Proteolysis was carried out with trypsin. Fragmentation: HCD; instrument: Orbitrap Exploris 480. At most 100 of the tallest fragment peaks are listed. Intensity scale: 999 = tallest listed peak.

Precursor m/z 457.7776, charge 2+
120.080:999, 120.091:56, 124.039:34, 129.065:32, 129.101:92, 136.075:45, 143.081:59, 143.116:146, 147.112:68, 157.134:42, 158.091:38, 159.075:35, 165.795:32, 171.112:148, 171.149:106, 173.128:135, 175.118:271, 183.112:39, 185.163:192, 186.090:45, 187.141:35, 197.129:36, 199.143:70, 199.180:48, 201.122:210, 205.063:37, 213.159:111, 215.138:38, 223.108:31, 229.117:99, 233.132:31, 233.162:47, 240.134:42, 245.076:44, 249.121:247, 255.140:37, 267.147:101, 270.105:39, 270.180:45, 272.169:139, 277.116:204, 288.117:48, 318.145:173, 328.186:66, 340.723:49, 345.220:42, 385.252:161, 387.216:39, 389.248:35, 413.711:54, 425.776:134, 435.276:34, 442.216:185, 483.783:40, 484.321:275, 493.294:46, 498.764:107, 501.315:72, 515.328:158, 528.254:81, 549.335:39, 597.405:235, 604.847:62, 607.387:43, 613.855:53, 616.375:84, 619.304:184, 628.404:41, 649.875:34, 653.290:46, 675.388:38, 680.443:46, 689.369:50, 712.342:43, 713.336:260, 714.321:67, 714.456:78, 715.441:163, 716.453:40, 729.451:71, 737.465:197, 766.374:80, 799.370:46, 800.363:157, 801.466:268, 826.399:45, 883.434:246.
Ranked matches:
#1 IGM(+15.99)LVLPR | confident
Mods: oxidation on M3
Formula: C41H75N11O10S
Calculated monoisotopic mass: 913.5419 Da
Mass error: -1.4 ppm
Bond coverage: 7 of 7
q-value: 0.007
Precursor neutral mass: 913.541 Da
Order not shown by the fragments: none
Annotation:
m/z 175.118: y1
m/z 272.169: y2
m/z 385.252: y3
m/z 484.321: y4
m/z 597.405: y5
m/z 801.466: y7
m/z 171.112: b2
m/z 318.145: b3
m/z 158.091: y1-17
m/z 255.140: y2-17
m/z 680.443: y6-64
m/z 737.465: y7-64
m/z 143.116: a2
m/z 425.776: precursor-64^2+